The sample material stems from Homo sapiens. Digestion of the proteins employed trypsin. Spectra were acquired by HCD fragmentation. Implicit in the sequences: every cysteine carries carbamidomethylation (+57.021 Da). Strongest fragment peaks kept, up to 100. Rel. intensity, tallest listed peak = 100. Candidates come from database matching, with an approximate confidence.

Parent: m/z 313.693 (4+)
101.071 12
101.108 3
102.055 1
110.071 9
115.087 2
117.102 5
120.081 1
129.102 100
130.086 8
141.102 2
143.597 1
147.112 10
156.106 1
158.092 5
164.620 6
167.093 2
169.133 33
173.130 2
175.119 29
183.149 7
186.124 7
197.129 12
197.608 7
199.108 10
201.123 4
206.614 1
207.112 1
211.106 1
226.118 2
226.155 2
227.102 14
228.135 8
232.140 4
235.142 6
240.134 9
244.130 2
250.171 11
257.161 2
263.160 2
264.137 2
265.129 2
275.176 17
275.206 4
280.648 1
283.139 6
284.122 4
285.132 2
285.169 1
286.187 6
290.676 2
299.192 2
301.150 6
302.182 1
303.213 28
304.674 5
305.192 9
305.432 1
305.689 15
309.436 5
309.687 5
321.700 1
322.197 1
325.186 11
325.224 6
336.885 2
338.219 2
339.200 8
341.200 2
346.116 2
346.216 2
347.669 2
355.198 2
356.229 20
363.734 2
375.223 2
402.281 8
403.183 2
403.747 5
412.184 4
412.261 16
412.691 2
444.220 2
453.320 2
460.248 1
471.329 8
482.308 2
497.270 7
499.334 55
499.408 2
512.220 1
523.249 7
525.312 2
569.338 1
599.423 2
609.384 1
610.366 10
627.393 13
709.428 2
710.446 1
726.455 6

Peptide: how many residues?
The peptide is 11 residues long.

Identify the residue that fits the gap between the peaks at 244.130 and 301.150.
Delta = 57.020; match: glycine (G) (residue mass 57.021).

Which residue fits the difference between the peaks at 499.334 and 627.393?
The two peaks differ by 128.059; this matches glutamine (Q), residue mass 128.059.

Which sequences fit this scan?
KDGKPVQPVKR
Estimated confidence: almost certain

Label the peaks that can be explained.
101.07 (imm. Q), 101.11 (a1), 143.60 (y2-NH3++), 158.09 (y1-NH3), 169.13 (int. PV-CO), 175.12 (y1), 186.12 (int. GK), 197.13 (int. PV), 206.61 (b4-NH3++), 226.12 (b2-H2O), 226.16 (int. KP), 227.10 (b2-NH3), 228.14 (int. VQ), 244.13 (b2), 250.17 (y4++), 275.18 (y7+++), 283.14 (b3-H2O), 284.12 (b3-NH3), 286.19 (y2-NH3), 301.15 (b3), 303.21 (y2), 304.67 (b6-NH3++), 305.69 (y5-NH3++), 309.44 (p-NH3++++), 309.69 (p-NH3++++ isotope), 325.19 (int. PVQ), 325.22 (int. KPV), 336.89 (y9+++), 363.73 (y6++), 375.22 (y10+++), 402.28 (y3), 403.75 (y7-NH3++), 412.26 (y7++), 482.31 (y4-NH3), 499.33 (y4), 610.37 (y5-NH3), 627.39 (y5), 709.43 (y6-NH3), 726.46 (y6)

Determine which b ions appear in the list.
b2 and b3.

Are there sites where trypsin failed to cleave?
The enzyme failed to cut after K1 and K10, giving a count of 2.

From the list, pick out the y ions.
y1, y2, y3, y4, y5, y6, y7, y9 and y10.

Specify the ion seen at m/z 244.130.
Ion: b2. m/z: 244.130. Corresponds to the first 2 residues (KD), charge 1+.